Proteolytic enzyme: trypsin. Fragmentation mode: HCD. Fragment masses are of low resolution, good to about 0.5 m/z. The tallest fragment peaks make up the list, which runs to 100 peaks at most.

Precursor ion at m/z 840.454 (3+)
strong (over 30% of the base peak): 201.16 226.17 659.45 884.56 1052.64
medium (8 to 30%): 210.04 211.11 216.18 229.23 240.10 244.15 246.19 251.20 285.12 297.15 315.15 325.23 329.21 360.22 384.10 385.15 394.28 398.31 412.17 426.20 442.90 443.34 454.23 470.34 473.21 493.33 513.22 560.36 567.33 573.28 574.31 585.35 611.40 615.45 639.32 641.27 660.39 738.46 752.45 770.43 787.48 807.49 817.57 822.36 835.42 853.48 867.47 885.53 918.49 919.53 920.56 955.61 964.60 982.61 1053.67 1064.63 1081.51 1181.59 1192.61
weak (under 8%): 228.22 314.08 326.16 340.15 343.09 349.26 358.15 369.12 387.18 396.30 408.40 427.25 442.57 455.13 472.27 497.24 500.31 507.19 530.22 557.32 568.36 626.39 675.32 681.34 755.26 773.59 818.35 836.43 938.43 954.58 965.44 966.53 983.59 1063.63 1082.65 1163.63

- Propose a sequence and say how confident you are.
    EVENLLHFVEKEPAPQVSLNVK [0.99]

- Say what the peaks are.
  884.56 [y8] | 1052.64 [y10] | 201.16 [a2] | 659.45 [y6] | 885.53 [y8 iso1] | 560.36 [y5] | 211.11 [b2-H2O] | 982.61 [b8] | 1053.67 [y10 iso1] | 229.23 [b2 or y2-NH3] | 1081.51 [b9 or y19(2+)] | 360.22 [y3] | 454.23 [b4-H2O] | 787.48 [y7] | 394.28 [y7(2+)] | 442.90 [y8(2+)] | 585.35 [b5] | 660.39 [y6 iso1] | 955.61 [y9] | 246.19 [y2] | 567.33 [b5-H2O] | 1192.61 [b10-H2O] | 770.43 [y7-NH3] | 835.42 [b7] | 1181.59 [y11] | 807.49 [a7] | 473.21 [y4] | 1163.63 [y11-H2O] | 472.27 [b4] | 557.32 [a5] | 228.22 [y2-H2O] | 358.15 [b3] | 983.59 [b8 iso1] | 954.58 [a8] | 340.15 [b3-H2O] | 1063.63 [b9-H2O] | 836.43 [b7 iso1] | 681.34 [b6-NH3]

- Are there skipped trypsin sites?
  The missed-cleavage count is 1, with no cut after K11.

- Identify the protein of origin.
  Helicase ARIP4 (RAD54L2, Q9Y4B4), residues 902 to 923.

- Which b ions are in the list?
  b3, b4, b5, b7 and b8.